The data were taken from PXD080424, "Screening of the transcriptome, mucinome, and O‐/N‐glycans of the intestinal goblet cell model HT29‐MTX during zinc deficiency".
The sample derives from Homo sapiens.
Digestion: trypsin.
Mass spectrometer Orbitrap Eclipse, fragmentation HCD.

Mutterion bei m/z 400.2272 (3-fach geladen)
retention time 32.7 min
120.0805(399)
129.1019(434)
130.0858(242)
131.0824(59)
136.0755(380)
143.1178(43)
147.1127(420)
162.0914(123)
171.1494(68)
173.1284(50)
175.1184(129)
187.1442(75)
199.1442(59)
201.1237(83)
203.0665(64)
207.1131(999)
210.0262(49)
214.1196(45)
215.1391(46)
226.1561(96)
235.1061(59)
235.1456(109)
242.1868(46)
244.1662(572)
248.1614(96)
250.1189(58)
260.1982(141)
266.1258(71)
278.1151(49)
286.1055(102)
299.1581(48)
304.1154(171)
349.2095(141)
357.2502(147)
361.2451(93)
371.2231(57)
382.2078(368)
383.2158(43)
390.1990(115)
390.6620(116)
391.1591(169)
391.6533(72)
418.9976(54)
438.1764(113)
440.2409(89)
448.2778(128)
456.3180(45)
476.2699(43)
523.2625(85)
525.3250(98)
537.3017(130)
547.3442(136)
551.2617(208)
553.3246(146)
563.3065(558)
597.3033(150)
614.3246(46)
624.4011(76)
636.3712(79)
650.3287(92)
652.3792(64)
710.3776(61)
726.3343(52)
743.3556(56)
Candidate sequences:
- KLEENEVIPK [99%]
Elemental formula: C53H91N13O18
Calculated mass: 1197.6605 Da
Mass error: -0.6 ppm
Backbone bonds with an ion: 5 of 9
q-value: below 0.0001
Protein's organism: Homo sapiens
Neutral mass: 1197.660 Da
Fragment assignments:
244.1662: y2
129.1019: y1-H2O
147.1127: y1
130.0858: y1-NH3
357.2502: y3
226.1561: y2-H2O
743.3556: b6
726.3343: b6-NH3
242.1868: b2
456.3180: y4
Further peaks fit a co-eluting peptide: HQDGLVVVTTK (3+), giving y2 248.1614, b2 266.1258, y3 349.2095, b4 438.1764, y4 448.2778, y5 547.3442, b5 551.2617, b6 650.3287